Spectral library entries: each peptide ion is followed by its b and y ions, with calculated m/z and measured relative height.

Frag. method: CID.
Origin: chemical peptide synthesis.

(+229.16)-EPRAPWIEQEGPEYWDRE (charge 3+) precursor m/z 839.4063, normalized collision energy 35
304.162 237 y2
306.687 37 b3(2+)
342.206 37 b4(2+)
359.213 400 b1
384.669 12 y5(2+)
390.732 62 b5(2+)
419.188 75 y3
456.266 25 b2
483.772 137 b6(2+)
497.717 25 y7(2+)
526.228 237 y8(2+)
540.314 175 b7(2+)
590.749 250 y9(2+)
604.835 325 b8(2+)
605.268 662 y4
612.367 112 b3
654.778 125 y10(2+)
668.864 287 b9(2+)
683.404 175 b4
719.299 137 y11(2+)
733.385 999 b10(2+)
761.896 624 b11(2+)
768.331 512 y5
775.842 212 y12(2+)
780.457 986 b5
810.423 375 b12(2+)
868.881 50 y13(2+)
874.944 624 b13(2+)
897.374 62 y6
917.408 62 y14(2+)
952.926 50 y15(2+)
956.476 262 b14(2+)
966.536 125 b6
994.427 237 y7
1030.977 50 y16(2+)
1049.515 137 b15(2+)
1051.448 749 y8
1107.029 87 b16(2+)
1180.491 937 y9
1208.662 137 b8
1308.549 125 y10
1336.721 62 b9
1437.592 50 y11
1465.764 25 b10
1522.785 137 b11
1833.808 12 y14

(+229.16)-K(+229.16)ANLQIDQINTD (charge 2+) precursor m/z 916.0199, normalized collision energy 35
349.135 22 y3
563.871 195 b6(2+)
587.428 152 b1
590.278 65 y5
621.385 467 b7(2+)
658.465 33 b2
685.414 869 b8(2+)
705.305 33 y6
741.956 630 b9(2+)
798.977 565 b10(2+)
818.389 87 y7
849.501 999 b11(2+)
885.592 326 b4
946.448 11 y8
1013.651 87 b5
1059.532 22 y9
1126.735 130 b6
1173.575 33 y10
1241.762 141 b7
1244.612 33 y11
1369.820 43 b8
1482.904 43 b9

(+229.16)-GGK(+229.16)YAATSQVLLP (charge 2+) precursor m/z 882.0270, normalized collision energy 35
661.877 50 b9(2+)
711.411 160 b10(2+)
767.953 739 b11(2+)
824.495 999 b12(2+)

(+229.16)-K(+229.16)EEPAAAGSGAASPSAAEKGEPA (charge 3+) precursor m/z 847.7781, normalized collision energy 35
358.739 49 b2(2+)
423.260 73 b3(2+)
501.267 49 y5
507.305 49 b5(2+)
542.824 122 b6(2+)
578.342 171 b7(2+)
587.428 49 b1
593.291 49 y13(2+)
606.853 122 b8(2+)
630.309 49 y6
650.369 171 b9(2+)
678.880 244 b10(2+)
701.346 49 y7
714.398 463 b11(2+)
716.471 49 b2
729.347 24 y17(2+)
749.917 463 b12(2+)
764.866 24 y18(2+)
772.384 73 y8
793.433 853 b13(2+)
800.384 49 y19(2+)
859.416 24 y9
885.475 98 b15(2+)
920.994 146 b16(2+)
956.468 439 y10
1013.603 24 b5
1021.034 317 b18(2+)
1043.500 146 y11
1084.640 73 b6
1113.592 24 b20(2+)
1114.537 146 y12
1155.677 24 b7
1178.113 999 b21(2+)
1185.575 98 y13
1242.596 24 y14
1356.752 24 b10
1386.650 24 y16

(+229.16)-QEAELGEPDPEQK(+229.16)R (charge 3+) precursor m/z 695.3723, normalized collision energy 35
330.721 50 y3(2+)
443.769 999 y5(2+)
487.271 20 b2
549.809 150 y7(2+)
642.841 20 y9(2+)
687.351 40 b4
799.423 30 y12(2+)
800.435 30 b5
857.457 20 b6
863.944 10 y13(2+)
886.531 20 y5
955.499 20 b13(2+)
986.499 130 b7
1198.579 300 b9

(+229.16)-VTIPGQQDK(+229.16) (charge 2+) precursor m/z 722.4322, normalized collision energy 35
329.239 100 b1
376.276 300 y1
402.724 10 y5(2+)
430.286 280 b2
451.251 30 y6(2+)
491.303 40 y2
543.370 390 b3
558.317 10 y8(2+)
619.361 40 y3
640.423 10 b4
697.445 20 b5
747.420 20 y4
804.441 40 y5
825.503 40 b6
901.494 999 y6
953.562 20 b7
1014.578 90 y7
1068.589 190 b8
1115.626 170 y8

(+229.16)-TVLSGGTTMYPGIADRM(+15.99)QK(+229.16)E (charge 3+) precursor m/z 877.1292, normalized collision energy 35
430.286 999 b2
543.370 999 b3
630.402 999 b4
687.424 999 b5
1000.493 999 y16(2+)
1044.009 999 y17(2+)
1100.551 999 y18(2+)
1240.645 999 b10

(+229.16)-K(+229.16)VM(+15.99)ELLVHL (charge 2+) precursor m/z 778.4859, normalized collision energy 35
269.161 187 y2
368.229 62 y3
481.313 31 y4
538.333 62 b5(2+)
587.428 62 b1
594.397 312 y5
594.875 187 b6(2+)
644.409 999 b7(2+)
712.939 812 b8(2+)
723.440 31 y6
962.575 62 b4
1075.659 62 b5
1188.743 156 b6
1287.811 500 b7

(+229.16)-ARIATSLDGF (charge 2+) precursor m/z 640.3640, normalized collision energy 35
415.258 20 b6(2+)
471.800 40 b7(2+)
529.314 999 b8(2+)
557.825 70 b9(2+)
829.509 10 b6
942.593 30 b7

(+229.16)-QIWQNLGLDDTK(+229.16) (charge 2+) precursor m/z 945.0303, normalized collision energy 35
358.229 330 b1
376.276 100 y1
471.313 360 b2
477.323 999 y2
592.350 549 y3
657.392 240 b3
707.377 170 y4
785.451 270 b4
820.461 80 y5
877.483 480 y6
899.494 270 b5
990.567 190 y7
1012.578 330 b6
1069.599 90 b7
1104.610 290 y8
1182.683 150 b8
1232.668 100 y9
1297.710 430 b9
1412.737 749 b10
1418.748 400 y10
1513.785 60 b11
1531.832 220 y11

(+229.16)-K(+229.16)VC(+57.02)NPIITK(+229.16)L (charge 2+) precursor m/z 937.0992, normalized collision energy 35
489.360 160 y2
529.315 70 b5(2+)
585.857 100 b6(2+)
587.428 430 b1
590.407 490 y3
594.355 10 y8(2+)
642.399 100 b7(2+)
643.889 20 y9(2+)
686.497 130 b2
692.923 60 b8(2+)
703.492 260 y4
816.576 40 y5
846.527 60 b3
871.552 999 b9(2+)
913.628 440 y6
960.570 480 b4
1027.671 140 y7
1057.623 80 b5
1170.707 310 b6
1187.702 260 y8
1283.791 390 b7
1286.770 360 y9
1384.839 130 b8

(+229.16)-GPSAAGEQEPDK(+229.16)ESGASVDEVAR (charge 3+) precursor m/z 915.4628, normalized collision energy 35
287.192 20 b1
345.224 50 y3
471.276 30 b3
474.267 290 y4
542.314 80 b4
589.294 20 y5
613.351 70 b5
670.372 50 b6
688.362 20 y6
738.896 999 y12(2+)
775.394 40 y7
796.410 20 y13(2+)
799.415 140 b7
813.430 90 b12(2+)
844.936 430 y14(2+)
846.432 30 y8
877.952 120 b13(2+)
903.453 60 y9
927.473 70 b8
949.978 30 b15(2+)
973.487 80 y16(2+)
985.497 70 b16(2+)
990.485 120 y10
1029.013 80 b17(2+)
1038.008 20 y17(2+)
1056.516 280 b9
1066.519 80 y18(2+)
1078.547 30 b18(2+)
1102.037 50 y19(2+)
1119.528 50 y11
1136.061 619 b19(2+)
1181.072 10 y21(2+)
1200.582 190 b20(2+)
1229.598 120 y22(2+)
1250.116 60 b21(2+)
1268.596 360 b11
1285.635 150 b22(2+)
1476.786 40 y12
1688.865 30 y14

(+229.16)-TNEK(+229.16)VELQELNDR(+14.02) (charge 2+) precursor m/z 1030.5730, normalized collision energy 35
304.162 160 y2
331.218 80 b1
418.204 90 y3
445.261 200 b2
451.241 20 y7(2+)
531.289 549 y4
574.303 450 b3
580.340 310 b6(2+)
636.882 90 b7(2+)
660.331 140 y5
700.911 410 b8(2+)
743.925 70 y10(2+)
765.432 779 b9(2+)
788.390 260 y6
808.446 390 y11(2+)
865.468 360 y12(2+)
878.996 589 b11(2+)
901.474 689 y7
931.561 999 b4
1129.585 250 y9
1159.672 999 b6
1272.756 290 b7
1400.815 260 b8
1486.843 240 y10
1529.858 260 b9
1615.885 30 y11
1642.942 190 b10
1729.928 80 y12
1756.984 20 b11
1872.011 270 b12

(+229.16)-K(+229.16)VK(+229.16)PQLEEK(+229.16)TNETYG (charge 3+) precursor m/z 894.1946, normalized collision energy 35
522.381 613 b3(2+)
570.907 23 b4(2+)
587.428 318 b1
634.937 477 b5(2+)
650.317 45 y9(2+)
684.284 45 y6
686.497 227 b2
691.479 318 b6(2+)
706.859 68 y10(2+)
756.000 999 b7(2+)
819.415 590 y12(2+)
820.521 818 b8(2+)
998.044 114 y13(2+)
999.150 250 b9(2+)
1041.541 318 y7
1043.754 341 b3
1047.578 272 y14(2+)
1049.674 45 b10(2+)
1106.695 159 b11(2+)
1140.807 45 b4
1170.584 386 y8
1171.217 272 b12(2+)
1268.866 23 b5
1299.627 204 y9
1381.950 45 b6
1412.711 114 y10
1510.992 45 b7
1540.769 45 y11
1637.822 318 y12
1640.035 91 b8